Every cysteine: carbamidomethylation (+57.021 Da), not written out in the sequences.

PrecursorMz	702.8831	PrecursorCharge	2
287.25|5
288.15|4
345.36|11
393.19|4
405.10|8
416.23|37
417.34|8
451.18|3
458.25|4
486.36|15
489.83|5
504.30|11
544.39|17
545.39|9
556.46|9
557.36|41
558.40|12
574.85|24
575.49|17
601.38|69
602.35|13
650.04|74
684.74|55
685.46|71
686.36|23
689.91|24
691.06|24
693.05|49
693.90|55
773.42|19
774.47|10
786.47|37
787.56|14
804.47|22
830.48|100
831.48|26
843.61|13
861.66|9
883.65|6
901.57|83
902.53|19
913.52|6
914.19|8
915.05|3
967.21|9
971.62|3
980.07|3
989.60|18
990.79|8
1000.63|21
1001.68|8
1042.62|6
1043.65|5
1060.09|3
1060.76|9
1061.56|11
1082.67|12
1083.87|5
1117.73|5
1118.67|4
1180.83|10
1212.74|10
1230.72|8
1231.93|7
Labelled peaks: 345.36: y3 +GIR, 416.23: y4 +A, 544.39: y5 +Q, 601.38: y6 +G, 773.42: y8 +AT, 830.48: y9 +G, 901.57: y10 +A, 1000.63: y11 +V, 504.30: b5, 575.49: b6 +A, 804.47: b9 +GAT, 989.60: b11 +GQ, 1117.73: b13 +AG, 1230.72: b14 +I, 883.65: y10-H2O, 486.36: b5-H2O, 557.36: b6-H2O, 786.47: b9-H2O, 971.62: b11-H2O, 1042.62: b12-H2O, 1212.74: b14-H2O, 685.46: b8-H2O or y7-NH3, 693.90: prec-H2O^2, 417.34: y4 13C, 558.40: b6-H2O 13C, 602.35: y6 13C, 774.47: y8 13C, 787.56: b9-H2O 13C, 831.48: y9 13C, 902.53: y10 13C, 990.79: b11 13C, 1001.68: y11 13C, 1118.67: b13 13C
Putative peptide: GTVFVAGATGQAGIR, probability 0.99
Modifications: none | Formula: C61H101N19O19 | Precursor mass error: -0.3 ppm | Backbone bonds with an ion: 10 of 14 | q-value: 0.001

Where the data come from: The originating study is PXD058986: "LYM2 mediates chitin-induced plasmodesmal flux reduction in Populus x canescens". The biological material was derived from Populus tremula x Populus alba. Sample conditions: strain: INRA 717-1B4; material: leaf; extract: chitin bead affinity pull-down, SDS-PAGE gel slice in-gel tryptic digest. Protease used: trypsin. Acquired on LTQ Orbitrap Velos. Fragment masses are of low resolution, good to about 0.5 m/z.